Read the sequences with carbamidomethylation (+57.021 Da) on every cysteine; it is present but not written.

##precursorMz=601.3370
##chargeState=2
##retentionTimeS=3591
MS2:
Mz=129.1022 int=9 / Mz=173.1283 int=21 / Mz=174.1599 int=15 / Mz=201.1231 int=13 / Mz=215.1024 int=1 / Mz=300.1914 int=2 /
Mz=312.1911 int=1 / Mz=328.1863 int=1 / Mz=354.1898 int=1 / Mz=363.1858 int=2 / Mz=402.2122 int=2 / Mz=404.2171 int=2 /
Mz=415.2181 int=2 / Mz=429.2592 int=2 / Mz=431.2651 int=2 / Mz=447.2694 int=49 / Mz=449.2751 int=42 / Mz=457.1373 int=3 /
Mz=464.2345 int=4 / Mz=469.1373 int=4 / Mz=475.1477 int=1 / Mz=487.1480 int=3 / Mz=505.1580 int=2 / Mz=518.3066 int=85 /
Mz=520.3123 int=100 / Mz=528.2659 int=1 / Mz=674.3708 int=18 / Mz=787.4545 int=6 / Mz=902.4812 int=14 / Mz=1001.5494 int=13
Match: SLVDLPITSEK - 99%
PTMs: none
Matched intensity: 25%
Source protein: Secreted aspartic protease 5 (SAP5, P43094)
Neutral mass: 1200.659 Da
Specificity: one end was not made by the enzyme
Order not shown by the fragments: S1-L2, P6-I7, S9-K11
Interpreted peaks: 129.10 = y1-H2O, 173.13 = a2, 201.12 = b2, 300.19 = b3, 312.19 = int PIT, 328.19 = int LVD, 363.19 = y3, 415.22 = b4, 464.23 = y4, 528.27 = int PITSE, 674.37 = y6, 787.45 = y7, 902.48 = y8, 1001.55 = y9

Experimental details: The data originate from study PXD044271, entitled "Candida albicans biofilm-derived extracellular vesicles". Species of origin: Candida albicans. Recorded for this sample: strain: SC5314; material: biofilm-derived extracellular vesicles; medium: RPMI 1640 with HEPES; time: 48 h biofilm growth. Enzymatic digestion was performed using trypsin. The mass spectrometer used for acquisition was Q Exactive HF.